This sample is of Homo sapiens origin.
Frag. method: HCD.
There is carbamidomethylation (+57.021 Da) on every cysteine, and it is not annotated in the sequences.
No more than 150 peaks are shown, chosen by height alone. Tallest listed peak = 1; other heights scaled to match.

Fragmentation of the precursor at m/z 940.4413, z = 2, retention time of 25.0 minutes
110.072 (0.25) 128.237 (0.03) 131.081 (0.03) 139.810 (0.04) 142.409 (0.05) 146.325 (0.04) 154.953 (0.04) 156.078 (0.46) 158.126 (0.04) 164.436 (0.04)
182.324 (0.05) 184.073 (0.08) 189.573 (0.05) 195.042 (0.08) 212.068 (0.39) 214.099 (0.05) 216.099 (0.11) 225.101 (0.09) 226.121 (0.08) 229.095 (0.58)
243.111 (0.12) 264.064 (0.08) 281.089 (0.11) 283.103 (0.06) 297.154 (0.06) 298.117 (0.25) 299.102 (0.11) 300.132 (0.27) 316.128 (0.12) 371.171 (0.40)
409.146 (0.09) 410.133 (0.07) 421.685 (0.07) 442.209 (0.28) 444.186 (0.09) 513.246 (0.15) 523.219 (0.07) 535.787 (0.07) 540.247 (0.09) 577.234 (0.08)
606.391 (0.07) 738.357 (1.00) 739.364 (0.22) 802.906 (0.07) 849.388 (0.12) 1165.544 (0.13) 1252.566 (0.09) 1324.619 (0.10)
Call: NNSQIASGQNQPQAAAGSH (99%)
Mods: none | Monoisotopic mass: 1878.8569 Da | Mass error: +5.9 ppm | Matched intensity: 77% | Species: Homo sapiens | Neutral mass: 1878.868 Da | Stretches of unproven order: I5-A6, G8-Q11, P12-Q13
Assignments: 110.072 = imm(H); 156.078 = y1; 212.068 = b2-NH3; 216.099 = int SQ; 225.101 = y2-H2O; 226.121 = int QP; 229.095 = b2; 243.111 = y2; 298.117 = b3-H2O; 299.102 = b3-NH3; 300.132 = y3; 316.128 = b3; 371.171 = y4; 442.209 = y5; 444.186 = b4; 513.246 = y6; 540.247 = b5-NH3; 738.357 = y8; 739.364 = y8 isotope; 849.388 = y9-NH3; 1165.544 = y12; 1252.566 = y13